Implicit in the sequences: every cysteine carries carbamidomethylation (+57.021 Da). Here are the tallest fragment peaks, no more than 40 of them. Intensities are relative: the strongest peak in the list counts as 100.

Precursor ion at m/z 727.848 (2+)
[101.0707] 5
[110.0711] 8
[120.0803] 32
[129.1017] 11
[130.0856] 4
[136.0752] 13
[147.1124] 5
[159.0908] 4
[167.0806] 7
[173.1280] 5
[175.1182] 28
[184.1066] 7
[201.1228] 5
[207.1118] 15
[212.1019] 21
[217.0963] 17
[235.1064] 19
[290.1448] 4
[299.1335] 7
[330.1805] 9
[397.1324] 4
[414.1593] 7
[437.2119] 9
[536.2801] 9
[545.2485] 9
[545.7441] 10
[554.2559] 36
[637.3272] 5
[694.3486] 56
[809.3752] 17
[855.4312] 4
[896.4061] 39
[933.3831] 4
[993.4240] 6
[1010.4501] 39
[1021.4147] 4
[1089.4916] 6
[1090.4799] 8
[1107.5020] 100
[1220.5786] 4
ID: FSLPNSDGTVFDR (prob. 99%)
Mods: none
Calculated monoisotopic mass: 1453.6838 Da
Intensity explained: 88%
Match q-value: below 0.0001
Neutral mass: 1453.681 Da
Peak assignments: 175.1182 y1 | 290.1448 y2 | 437.2119 y3 | 536.2801 y4 | 637.3272 y5 | 694.3486 y6 | 809.3752 y7 | 896.4061 y8 | 1010.4501 y9 | 1107.5020 y10 | 554.2559 y10++ | 1220.5786 y11 | 235.1064 b2 | 993.4240 y9-NH3 | 1089.4916 y10-H2O | 1090.4799 y10-NH3 | 545.2485 y10-H2O++ | 545.7441 y10-NH3++ | 217.0963 b2-H2O | 330.1805 b3-H2O | 207.1118 a2 | 173.1280 int SL-CO | 184.1066 int PN-CO | 201.1228 int SL | 212.1019 int PN | 299.1335 int PNS | 414.1593 int PNSD | 120.0803 imm(F)

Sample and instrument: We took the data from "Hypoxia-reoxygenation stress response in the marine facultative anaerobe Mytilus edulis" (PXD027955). Species: Mytilus edulis. Proteolysis: trypsin. Instrument used: Q Exactive.